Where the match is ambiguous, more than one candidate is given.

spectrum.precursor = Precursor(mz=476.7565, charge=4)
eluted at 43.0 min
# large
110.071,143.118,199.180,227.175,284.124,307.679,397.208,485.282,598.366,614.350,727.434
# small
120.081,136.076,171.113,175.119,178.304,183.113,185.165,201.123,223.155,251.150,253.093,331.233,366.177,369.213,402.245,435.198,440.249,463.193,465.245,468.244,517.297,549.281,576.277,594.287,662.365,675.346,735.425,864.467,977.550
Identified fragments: y1 +R at 175.119, y3 +VQ at 402.245, y4 +M[Oxidation] at 549.281, y5 +I at 662.365, b2 +GL at 171.113, y4-64 at 485.282, y5-64 at 598.366, y6-64 at 735.425, y7-64 at 864.467, y8-64 at 977.550, a2 at 143.118, immonium H at 110.071
Likeliest peptide: GLEVDHLVIEHIM[Oxidation]VQR - very likely
PTMs: oxidation on M13 | Mass error: -0.9 ppm | Share of listed intensity explained: 28% | From protein: Large ribosomal subunit protein uL22 (O3P69_003831, A0AAW0UDI0) | Position in protein: 166-181 | Order not shown by the fragments: G1-L2, E3-H11, V14-Q15

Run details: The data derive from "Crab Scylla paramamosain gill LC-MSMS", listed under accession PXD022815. The specimen is from Scylla paramamosain. Protease: trypsin. Note that the data were acquired on Orbitrap Fusion Lumos with HCD fragmentation.